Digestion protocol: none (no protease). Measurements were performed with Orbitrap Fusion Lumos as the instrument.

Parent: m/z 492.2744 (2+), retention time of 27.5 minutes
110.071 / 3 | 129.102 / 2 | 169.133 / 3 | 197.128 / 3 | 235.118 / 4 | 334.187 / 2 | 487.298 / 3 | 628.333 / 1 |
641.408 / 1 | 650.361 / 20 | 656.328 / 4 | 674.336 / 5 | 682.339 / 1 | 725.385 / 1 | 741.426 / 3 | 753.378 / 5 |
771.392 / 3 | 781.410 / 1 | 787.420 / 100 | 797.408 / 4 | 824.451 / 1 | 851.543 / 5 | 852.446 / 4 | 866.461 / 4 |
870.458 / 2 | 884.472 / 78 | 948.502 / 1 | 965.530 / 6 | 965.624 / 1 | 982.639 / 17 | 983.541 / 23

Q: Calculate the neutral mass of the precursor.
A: The value is 982.534 Da, the product of (m/z − 1.00728) and 2.

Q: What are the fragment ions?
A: 487.298 -> y4+, 650.361 -> y5+ +Y, 787.420 -> y6+ +H, 884.472 -> y7+ +P, 197.128 -> b2+ +VP, 334.187 -> b3+ +H, 781.410 -> b6+ +YRQ, 852.446 -> b7+ +A, 169.133 -> a2+, 824.451 -> a7+, 983.541 -> parent+, 235.118 -> int(PH), 682.339 -> int(PHYRQ), 753.378 -> int(PHYRQA), 110.071 -> Imm-H

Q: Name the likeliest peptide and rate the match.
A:
* VPHYRQAL (confidence 99%)

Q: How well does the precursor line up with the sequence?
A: -0.6 ppm, based on a calculated m/z of 492.2747.

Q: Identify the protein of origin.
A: Casein kinase II subunit beta (CSNK2B, P67870), residues 43 to 50.